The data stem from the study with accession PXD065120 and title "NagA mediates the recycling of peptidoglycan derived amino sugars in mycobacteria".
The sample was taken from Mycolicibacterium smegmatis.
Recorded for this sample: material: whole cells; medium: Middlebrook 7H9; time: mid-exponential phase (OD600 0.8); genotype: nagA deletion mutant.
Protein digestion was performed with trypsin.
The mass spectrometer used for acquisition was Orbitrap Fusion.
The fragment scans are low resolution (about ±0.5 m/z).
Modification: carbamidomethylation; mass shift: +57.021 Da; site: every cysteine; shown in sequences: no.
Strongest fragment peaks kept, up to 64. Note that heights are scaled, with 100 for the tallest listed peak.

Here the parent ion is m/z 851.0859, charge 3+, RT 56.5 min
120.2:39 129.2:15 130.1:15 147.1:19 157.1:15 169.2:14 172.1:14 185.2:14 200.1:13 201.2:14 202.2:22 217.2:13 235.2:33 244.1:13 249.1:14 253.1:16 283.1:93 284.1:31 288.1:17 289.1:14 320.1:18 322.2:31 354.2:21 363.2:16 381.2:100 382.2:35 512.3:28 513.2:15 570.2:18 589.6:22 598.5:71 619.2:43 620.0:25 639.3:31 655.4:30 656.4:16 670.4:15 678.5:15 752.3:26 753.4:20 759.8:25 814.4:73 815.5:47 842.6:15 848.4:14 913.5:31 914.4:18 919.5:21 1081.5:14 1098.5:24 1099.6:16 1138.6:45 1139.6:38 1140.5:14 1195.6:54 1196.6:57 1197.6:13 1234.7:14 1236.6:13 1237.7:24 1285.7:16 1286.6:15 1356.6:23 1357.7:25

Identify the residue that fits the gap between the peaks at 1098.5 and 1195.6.
For a gap of 97.1, the match is proline (P), with residue mass 97.1.

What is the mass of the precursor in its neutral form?
Take the m/z, subtract 1.00728, multiply what remains by 3, and you get 2550.236 Da.

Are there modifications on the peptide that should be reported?
No, none.

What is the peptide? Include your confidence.
LMAGHELVTEGFAPGQVGSSAMPHK (almost certain, 98%)

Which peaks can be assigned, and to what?
381.2 → y3
814.4 → y8
598.5 → y12++
1195.6 → y12
815.5 → y8 M+1
1138.6 → b11
120.2 → immonium F
1139.6 → b11 M+1
382.2 → y3 M+1
284.1 → y2
913.5 → y9
639.3 → b6
512.3 → y4
752.3 → b7
1098.5 → y11
1356.6 → b13
147.1 → y1
914.4 → y9 M+1
320.1 → b6++
288.1 → a3
363.2 → y3-H2O
1285.7 → b12
1099.6 → y11 M+1
129.2 → y1-H2O
670.4 → y6
1286.6 → b12 M+1
217.2 → a2

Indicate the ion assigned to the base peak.
The ion y3 accounts for m/z 381.2: the last 3 residues (PHK), charge 1+.

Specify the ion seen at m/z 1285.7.
The peak at m/z 1285.7 is b12: the first 12 residues (LMAGHELVTEGF), charge 1+.

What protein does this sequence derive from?
Adenylosuccinate lyase (purB, A0R4I6), residues 261 to 285.

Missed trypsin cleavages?
No missed cleavages.